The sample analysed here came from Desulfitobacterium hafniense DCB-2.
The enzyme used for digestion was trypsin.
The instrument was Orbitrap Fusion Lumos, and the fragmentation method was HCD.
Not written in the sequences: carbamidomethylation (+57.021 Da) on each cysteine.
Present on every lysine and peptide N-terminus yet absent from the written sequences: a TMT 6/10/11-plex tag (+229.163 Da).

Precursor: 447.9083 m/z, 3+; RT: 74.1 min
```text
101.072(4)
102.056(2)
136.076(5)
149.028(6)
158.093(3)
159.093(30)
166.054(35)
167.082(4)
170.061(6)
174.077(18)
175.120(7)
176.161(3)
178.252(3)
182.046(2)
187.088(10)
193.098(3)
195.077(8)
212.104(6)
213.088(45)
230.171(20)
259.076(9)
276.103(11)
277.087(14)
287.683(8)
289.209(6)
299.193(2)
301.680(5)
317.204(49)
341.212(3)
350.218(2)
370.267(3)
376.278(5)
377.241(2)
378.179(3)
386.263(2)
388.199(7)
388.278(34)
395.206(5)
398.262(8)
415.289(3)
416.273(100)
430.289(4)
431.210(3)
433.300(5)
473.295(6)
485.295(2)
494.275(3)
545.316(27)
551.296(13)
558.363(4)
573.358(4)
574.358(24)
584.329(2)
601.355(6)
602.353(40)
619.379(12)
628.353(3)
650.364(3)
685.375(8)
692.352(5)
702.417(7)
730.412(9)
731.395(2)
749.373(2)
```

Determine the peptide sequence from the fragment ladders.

The precursor sits at m/z 447.9083 with charge 3+, so the neutral mass is 1340.703 Da.

The y ladder begins at 19.018 (water plus a proton) and is read from the C-terminus:
y1 175.120: +156.102 = R
y3 395.206: +220.086 = possibly G + Y
y4 494.275: +99.069 = V
y5 551.296: +57.021 = G
y6 650.364: +99.068 = V
End of the y ladder to MH+: 691.35 = a gap of unknown composition

The b-ion series, read from the N-terminus, with a start of 1.007 (one proton):
b1 317.204: +316.197 = S with the terminal +229.16
b2 430.289: +113.085 = L/I
b3 545.316: +115.027 = D
b4 692.352: +147.036 = M(+15.99)

From these steps alone: SLDM[Oxidation]VGV<gap 220.086>R. Any L could be I.

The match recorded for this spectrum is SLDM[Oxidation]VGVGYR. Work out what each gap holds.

220.086: GY, 220.085 by calculation
Its calculated mass is 1340.696 Da, and the precursor gives 1340.703.

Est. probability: 99%
Assignments: 175.120 is y1; 395.206 is y3; 494.275 is y4; 551.296 is y5; 650.364 is y6; 317.204 is b1; 430.289 is b2; 545.316 is b3; 692.352 is b4; 158.093 is y1-17; 378.179 is y3-17; 628.353 is b4-64; 289.209 is a1; 136.076 is Imm-Y; 230.171 is intact tag